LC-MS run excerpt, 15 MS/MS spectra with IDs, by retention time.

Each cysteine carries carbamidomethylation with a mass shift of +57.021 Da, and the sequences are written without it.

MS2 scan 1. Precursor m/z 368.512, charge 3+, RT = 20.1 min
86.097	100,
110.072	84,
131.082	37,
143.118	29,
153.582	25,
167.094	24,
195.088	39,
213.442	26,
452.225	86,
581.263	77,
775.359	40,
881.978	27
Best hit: ASGLGHEGGYR (0.90)
Formula: C46H70N16O16
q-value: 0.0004
Fragment assignments: 86.097 Imm-L/I, 110.072 Imm-H, 131.082 a2+, 167.094 int GH-CO, 195.088 int GH, 452.225 y4+, 581.263 y5+, 775.359 y7+

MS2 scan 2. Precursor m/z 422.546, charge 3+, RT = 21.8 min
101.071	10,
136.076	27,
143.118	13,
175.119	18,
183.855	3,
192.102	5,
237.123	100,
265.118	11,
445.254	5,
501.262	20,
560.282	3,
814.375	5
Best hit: TYAVDRDAAQR (0.90)
Formula: C52H84N18O19
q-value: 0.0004
Fragment assignments: 101.071 Imm-Q, 136.076 Imm-Y, 175.119 y1+, 237.123 a2+, 265.118 b2+, 445.254 y4+, 501.262 y9++, 560.282 y5+

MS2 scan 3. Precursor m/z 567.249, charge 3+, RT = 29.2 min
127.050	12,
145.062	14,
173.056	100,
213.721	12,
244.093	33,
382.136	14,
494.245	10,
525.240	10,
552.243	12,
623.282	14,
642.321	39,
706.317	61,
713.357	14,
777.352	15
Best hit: DGAQAVDEHAPDATM(ox)R (0.90)
Formula: C67H106N22O28S
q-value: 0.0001
Fragment assignments: 145.062 a2+, 173.056 b2+, 244.093 b3+, 382.136 int DEH, 494.245 y4+, 525.240 b6-NH3+, 642.321 y6-CH4SO+, 706.317 y6+, 713.357 y7-CH4SO+, 777.352 y7+

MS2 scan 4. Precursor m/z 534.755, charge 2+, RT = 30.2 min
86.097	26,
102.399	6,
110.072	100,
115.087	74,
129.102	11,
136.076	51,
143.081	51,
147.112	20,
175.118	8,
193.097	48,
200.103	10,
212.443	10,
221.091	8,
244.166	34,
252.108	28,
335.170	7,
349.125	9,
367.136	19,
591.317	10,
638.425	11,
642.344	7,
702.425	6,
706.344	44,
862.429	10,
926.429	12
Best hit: AAGYDTVM(ox)PK (0.99)
Formula: C46H73N11O16S
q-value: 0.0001
Fragment assignments: 115.087 a2+, 129.102 y1-H2O+, 136.076 Imm-Y, 143.081 b2+, 147.112 y1+, 193.097 int GY-CO, 200.103 b3+, 221.091 int GY, 244.166 y2+, 591.317 y5+, 642.344 y6-CH4SO+, 706.344 y6+, 862.429 y8-CH4SO+, 926.429 y8+

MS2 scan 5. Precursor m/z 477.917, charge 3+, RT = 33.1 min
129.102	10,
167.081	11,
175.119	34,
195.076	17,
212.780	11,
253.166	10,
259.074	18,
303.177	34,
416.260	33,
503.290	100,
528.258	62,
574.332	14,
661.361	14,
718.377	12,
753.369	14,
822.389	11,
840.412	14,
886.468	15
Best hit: EM(ox)LRPAGSASLQR (0.99)
Formula: C58H102N20O20S
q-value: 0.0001
Fragment assignments: 175.119 y1+, 259.074 b2-H2O+, 303.177 y2+, 416.260 y3+, 503.290 y4+, 528.258 b4-H2O+, 574.332 y5+, 661.361 y6+, 718.377 y7+, 753.369 b7-H2O+, 840.412 b8-H2O+, 886.468 y9+

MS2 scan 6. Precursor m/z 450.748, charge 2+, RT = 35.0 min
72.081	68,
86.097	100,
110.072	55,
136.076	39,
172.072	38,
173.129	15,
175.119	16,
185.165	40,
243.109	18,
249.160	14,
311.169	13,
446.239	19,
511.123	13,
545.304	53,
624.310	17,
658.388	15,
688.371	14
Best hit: GNALVEAAR (0.99)
Formula: C37H65N13O13
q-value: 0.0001
Fragment assignments: 72.081 Imm-V, 86.097 Imm-L/I, 172.072 b2+, 175.119 y1+, 243.109 b3+, 446.239 y4+, 545.304 y5+, 658.388 y6+

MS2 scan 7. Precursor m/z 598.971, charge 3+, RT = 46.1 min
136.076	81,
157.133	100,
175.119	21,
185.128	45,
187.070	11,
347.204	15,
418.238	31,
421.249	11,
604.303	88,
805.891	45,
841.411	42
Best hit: IAYQTREESLGEAATR (0.90)
Formula: C75H123N23O28
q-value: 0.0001
Protein: Protein translocase subunit SecA (secA, A0AAJ5V9M0)
Fragment assignments: 136.076 Imm-Y, 157.133 a2+, 175.119 y1+, 185.128 b2+, 187.070 int GE, 347.204 y3+, 418.238 y4+, 604.303 y6+, 805.891 y14++, 841.411 y15++

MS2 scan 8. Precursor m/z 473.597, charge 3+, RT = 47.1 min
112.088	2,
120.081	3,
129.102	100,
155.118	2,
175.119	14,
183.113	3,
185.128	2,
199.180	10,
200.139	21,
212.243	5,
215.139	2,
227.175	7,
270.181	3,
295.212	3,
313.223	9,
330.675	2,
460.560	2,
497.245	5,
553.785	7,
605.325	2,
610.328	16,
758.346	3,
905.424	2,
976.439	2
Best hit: AKIIAFDEEARR (0.90)
Formula: C62H103N19O19
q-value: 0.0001
Fragment assignments: 112.088 Imm-R-NH3, 120.081 Imm-F, 175.119 y1+, 183.113 b2-NH3+, 200.139 b2+, 295.212 b3-H2O+, 313.223 b3+, 330.675 y5++, 497.245 y8++, 553.785 y9++, 610.328 y10++, 758.346 y6-NH3+, 905.424 y7-NH3+, 976.439 y8-NH3+

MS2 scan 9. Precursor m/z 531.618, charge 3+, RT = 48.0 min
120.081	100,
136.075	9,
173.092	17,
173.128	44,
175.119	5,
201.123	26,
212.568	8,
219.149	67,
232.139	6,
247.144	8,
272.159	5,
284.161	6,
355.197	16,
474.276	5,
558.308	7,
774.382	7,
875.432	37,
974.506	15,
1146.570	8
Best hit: FVTVTAVTGNENGRK (0.90)
Formula: C68H113N21O23
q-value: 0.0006
Fragment assignments: 120.081 Imm-F, 173.092 int TA, 173.128 int VT-CO, 201.123 int VT, 219.149 a2+, 247.144 b2+, 272.159 int VTA, 474.276 y4+, 774.382 y7+, 875.432 y8+, 974.506 y9+, 1146.570 y11+

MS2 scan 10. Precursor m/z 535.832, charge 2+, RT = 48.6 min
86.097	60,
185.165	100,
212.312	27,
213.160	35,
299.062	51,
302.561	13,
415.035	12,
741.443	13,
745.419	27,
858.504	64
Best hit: VILAERLEK (0.90)
Formula: C48H87N13O14
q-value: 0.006
Protein: 30S ribosome-binding factor RbfA (rbfA, A0ACD4B1Y6)
Fragment assignments: 86.097 Imm-L/I, 185.165 a2+, 213.160 b2+, 745.419 y6+, 858.504 y7+

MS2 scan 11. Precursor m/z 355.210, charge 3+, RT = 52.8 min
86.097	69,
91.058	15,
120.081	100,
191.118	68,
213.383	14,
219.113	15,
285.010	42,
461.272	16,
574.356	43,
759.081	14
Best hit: AFASIIEGKK (0.90)
Formula: C49H82N12O14
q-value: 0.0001
Protein: 3-isopropylmalate dehydratase large subunit (leuC, A0ACD4B1P6)
Fragment assignments: 86.097 Imm-L/I, 120.081 Imm-F, 191.118 a2+, 219.113 b2+, 461.272 y4+, 574.356 y5+

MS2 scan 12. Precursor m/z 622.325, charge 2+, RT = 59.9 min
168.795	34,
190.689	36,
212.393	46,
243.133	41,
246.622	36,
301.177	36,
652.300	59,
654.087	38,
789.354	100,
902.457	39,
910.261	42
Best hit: EIVLHGFESGR (0.90)
Formula: C55H86N16O17
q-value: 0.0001
Fragment assignments: 243.133 b2+, 652.300 y6+, 789.354 y7+, 902.457 y8+

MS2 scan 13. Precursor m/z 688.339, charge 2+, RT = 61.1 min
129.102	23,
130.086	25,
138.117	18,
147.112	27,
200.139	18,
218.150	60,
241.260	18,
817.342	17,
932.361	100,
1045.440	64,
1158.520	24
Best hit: DSREDVDDILAK (0.90)
Formula: C56H94N16O24
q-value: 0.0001
Fragment assignments: 129.102 y1-H2O+, 130.086 y1-NH3+, 147.112 y1+, 200.139 y2-H2O+, 218.150 y2+, 817.342 b7+, 932.361 b8+, 1045.440 b9+, 1158.520 b10+

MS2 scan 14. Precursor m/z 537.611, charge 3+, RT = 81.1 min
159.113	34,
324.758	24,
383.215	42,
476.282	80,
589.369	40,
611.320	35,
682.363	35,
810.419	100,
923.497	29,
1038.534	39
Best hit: VSTDGLDLGAALDHAR (0.90)
Formula: C67H111N21O25
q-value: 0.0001
Fragment assignments: 159.113 a2+, 383.215 y3+, 611.320 y5+, 682.363 y6+, 810.419 y8+, 923.497 y9+, 1038.534 y10+

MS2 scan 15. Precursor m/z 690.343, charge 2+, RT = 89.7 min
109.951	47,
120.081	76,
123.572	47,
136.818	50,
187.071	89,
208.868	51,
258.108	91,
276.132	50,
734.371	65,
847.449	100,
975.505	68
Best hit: DAAFQLSELETR (0.90)
Formula: C59H94N16O22
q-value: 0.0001
Fragment assignments: 120.081 Imm-F, 187.071 b2+, 258.108 b3+, 276.132 int FQ, 734.371 y6+, 847.449 y7+, 975.505 y8+

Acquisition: The sample material stems from Microbacterium sp. Digestion protease: trypsin. The instrument was Q Exactive HF.